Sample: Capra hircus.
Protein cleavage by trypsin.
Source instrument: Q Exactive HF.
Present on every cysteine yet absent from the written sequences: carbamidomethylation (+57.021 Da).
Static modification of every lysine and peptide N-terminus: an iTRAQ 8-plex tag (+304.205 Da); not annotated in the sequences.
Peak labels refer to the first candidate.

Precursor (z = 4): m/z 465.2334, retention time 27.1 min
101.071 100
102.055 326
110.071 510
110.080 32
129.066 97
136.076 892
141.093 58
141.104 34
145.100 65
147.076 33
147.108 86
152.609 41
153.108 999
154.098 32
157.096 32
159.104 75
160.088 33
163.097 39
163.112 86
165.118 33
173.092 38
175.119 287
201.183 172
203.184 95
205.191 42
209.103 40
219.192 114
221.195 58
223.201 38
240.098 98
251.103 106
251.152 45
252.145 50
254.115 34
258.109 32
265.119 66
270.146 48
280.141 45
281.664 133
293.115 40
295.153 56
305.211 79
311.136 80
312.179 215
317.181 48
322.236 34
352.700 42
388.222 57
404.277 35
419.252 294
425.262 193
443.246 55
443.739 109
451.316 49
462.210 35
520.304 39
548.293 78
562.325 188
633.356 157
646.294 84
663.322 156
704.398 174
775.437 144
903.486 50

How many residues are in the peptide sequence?
It has 13 residues.

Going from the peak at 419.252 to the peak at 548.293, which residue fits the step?
The gap is 129.041, which matches glutamate (E), residue mass 129.043.

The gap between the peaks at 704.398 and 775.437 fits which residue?
The step is 71.039; alanine (A) has residue mass 71.037 and matches it.

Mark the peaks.
175.12 is y1 +R, 312.18 is y2 +H, 425.26 is y3 +I, 562.33 is y4 +H, 281.66 is y4²⁺, 633.36 is y5 +A, 317.18 is y5²⁺, 704.40 is y6 +A, 352.70 is y6²⁺, 775.44 is y7 +A, 388.22 is y7²⁺, 903.49 is y8 +Q, 419.25 is b1 +N, 548.29 is b2 +E, 663.32 is b3 +D, 295.15 is y2-NH3, 443.74 is y8-NH3²⁺, 646.29 is b3-NH3, 520.30 is a2, 209.10 is internal AH, 240.10 is internal EQ-H2O, 251.15 is internal HI, 258.11 is internal EQ, 265.12 is internal YE-CO, 280.14 is internal AAH, 293.12 is internal YE, 101.07 is imm. Q, 102.06 is imm. E, 110.07 is imm. H, 136.08 is imm. Y, 305.21 is whole tag

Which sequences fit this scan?
NEDYEQAAAHIHR
ID confidence: high, 99%